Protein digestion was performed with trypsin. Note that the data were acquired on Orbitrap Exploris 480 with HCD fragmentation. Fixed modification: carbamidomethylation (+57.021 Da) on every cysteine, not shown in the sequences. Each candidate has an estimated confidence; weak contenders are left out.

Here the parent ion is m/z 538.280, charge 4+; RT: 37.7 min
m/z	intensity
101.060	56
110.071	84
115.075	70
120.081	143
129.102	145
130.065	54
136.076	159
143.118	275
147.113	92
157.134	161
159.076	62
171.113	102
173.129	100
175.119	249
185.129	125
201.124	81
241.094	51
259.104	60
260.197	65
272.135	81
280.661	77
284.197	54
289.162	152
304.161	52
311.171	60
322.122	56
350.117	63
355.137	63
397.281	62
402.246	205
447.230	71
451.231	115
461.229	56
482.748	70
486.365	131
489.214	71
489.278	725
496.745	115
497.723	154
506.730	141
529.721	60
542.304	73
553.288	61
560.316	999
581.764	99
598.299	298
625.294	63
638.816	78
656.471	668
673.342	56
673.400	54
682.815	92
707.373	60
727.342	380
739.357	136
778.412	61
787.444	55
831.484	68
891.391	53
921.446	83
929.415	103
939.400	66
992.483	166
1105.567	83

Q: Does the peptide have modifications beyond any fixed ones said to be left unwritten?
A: None to report.

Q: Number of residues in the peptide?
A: A total of 21 residues.

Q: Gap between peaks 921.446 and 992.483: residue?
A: Taking the difference yields 71.037, in agreement with alanine (A), residue mass 71.037.

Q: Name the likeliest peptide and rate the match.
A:
1. TKHYDYIAIGGGSGGIASINR	near certain

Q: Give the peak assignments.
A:
110.071: immonium H
136.076: immonium Y
143.118: int IG-CO
157.134: int IA-CO
159.076: int AS
171.113: int IG
173.129: int SI-CO
175.119: y1+
185.129: int IA
201.124: int SI
259.104: int GGGS
272.135: y2-NH3+
280.661: y5++
289.162: y2+
402.246: y3+
461.229: b7++
489.278: y4+
496.745: b8++
542.304: y5-H2O+
553.288: b9++
560.316: y5+
638.816: b12++
673.400: y6+
739.357: b15++
787.444: y8+
921.446: b7+
992.483: b8+
1105.567: b9+